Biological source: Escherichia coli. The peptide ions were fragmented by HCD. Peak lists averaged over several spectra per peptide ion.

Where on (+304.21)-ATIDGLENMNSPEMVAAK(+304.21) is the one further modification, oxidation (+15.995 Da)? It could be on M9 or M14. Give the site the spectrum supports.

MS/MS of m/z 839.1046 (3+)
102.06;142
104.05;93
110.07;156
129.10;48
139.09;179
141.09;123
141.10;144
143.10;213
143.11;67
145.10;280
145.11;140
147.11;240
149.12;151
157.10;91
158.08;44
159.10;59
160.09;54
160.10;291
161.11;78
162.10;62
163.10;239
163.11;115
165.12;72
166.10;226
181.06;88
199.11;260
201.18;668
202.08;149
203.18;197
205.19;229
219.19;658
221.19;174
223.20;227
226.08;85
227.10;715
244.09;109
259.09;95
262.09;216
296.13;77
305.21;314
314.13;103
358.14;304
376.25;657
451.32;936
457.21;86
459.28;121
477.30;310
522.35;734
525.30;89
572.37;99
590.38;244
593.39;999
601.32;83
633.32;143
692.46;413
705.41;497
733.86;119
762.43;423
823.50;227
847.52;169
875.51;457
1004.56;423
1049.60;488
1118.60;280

The modification is placed on M9, which gives (+304.21)-ATIDGLENM(+15.99)NSPEMVAAK(+304.21). The ions y7^2+ at 525.30, y5 at 823.50 and y7 at 1049.60 fit M9 and not M14.

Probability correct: 99%
Assigned peaks:
imm E	102.06
imm M	104.05
int(PE-28)	199.11
int(NS)	202.08
int(EN-18)	226.08
int(PE)	227.10
int(EN)	244.09
int(NM(+15.99))	262.09
int(SPE-18)	296.13
whole tag	305.21
int(SPE)	314.13
int(PEM)	358.14
b1	376.25
y1	451.32
int(PEMV)	457.21
b2-18	459.28
b2	477.30
y2	522.35
y7^2+	525.30
b3-18	572.37
b3	590.38
y3	593.39
y4	692.46
b4	705.41
b5	762.43
y5	823.50
a6	847.52
b6	875.51
b7	1004.56
y7	1049.60
b8	1118.60